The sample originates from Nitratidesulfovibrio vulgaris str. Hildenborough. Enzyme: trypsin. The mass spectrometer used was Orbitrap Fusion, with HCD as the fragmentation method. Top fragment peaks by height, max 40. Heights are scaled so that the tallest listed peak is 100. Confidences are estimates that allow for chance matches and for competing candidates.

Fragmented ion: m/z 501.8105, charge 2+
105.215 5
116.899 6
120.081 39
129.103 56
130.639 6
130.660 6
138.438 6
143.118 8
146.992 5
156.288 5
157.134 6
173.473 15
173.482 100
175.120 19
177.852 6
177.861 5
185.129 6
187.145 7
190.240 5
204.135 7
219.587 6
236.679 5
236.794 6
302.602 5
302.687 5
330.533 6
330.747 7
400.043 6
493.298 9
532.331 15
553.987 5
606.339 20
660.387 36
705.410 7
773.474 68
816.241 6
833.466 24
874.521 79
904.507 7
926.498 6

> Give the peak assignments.
175.120 = y1, 493.298 = precursor-17(2+), 532.331 = y4, 660.387 = y5, 773.474 = y6, 874.521 = y7

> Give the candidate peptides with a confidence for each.
KTLQMIIR [99%]
Apparently also in the isolation window: VAGAVGFNLR (2+), giving 606.339 = y5, 705.410 = y6, 833.466 = y8, 904.507 = y9